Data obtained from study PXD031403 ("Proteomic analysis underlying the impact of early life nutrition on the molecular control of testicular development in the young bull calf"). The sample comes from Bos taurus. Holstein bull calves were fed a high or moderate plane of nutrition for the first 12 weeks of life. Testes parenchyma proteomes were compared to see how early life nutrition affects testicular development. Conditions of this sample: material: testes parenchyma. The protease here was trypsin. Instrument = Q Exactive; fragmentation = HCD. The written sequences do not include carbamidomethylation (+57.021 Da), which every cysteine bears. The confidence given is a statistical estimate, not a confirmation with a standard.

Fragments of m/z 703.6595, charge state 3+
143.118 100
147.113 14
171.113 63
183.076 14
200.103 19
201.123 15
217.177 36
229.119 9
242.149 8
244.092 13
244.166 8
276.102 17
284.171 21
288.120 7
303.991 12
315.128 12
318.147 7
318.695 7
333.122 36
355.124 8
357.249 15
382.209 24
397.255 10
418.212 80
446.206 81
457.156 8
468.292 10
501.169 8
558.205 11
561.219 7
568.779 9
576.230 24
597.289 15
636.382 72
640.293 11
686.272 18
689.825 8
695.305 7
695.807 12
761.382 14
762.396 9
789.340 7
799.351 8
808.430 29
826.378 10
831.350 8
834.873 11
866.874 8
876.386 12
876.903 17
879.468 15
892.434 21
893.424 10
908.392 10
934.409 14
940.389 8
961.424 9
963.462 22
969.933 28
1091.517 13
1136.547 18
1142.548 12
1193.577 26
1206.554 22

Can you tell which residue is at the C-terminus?
K = lysine.

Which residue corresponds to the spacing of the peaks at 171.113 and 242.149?
The spacing comes out at 71.036. That corresponds to alanine (A), residue mass 71.037.

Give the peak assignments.
  143.118 a2
  147.113 y1
  171.113 b2
  242.149 b3
  244.092 int. AGD
  284.171 y2
  288.120 int. ADT
  315.128 int. EGQ
  318.695 y6++
  397.255 y3
  468.292 y4
  568.779 y11++
  597.289 y12++
  636.382 y6
  689.825 y14++
  808.430 y8
  826.378 y17++
  876.903 y18++
  879.468 y9
  934.409 y19++
  961.424 y20-NH3++
  969.933 y20++
  1136.547 y11
  1193.577 y12

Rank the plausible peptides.
1. AVADTGSEGQGPCAGDPAALHK (prob. 99%)

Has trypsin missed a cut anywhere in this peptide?
No missed cleavages.

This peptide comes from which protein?
Zinc fingers and homeoboxes 3 (ZHX3, A0ABI0NPU6), residues 881 to 902.

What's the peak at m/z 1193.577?
mz=1193.577; ion=y12; description=the last 12 residues (GPCAGDPAALHK), charge 1+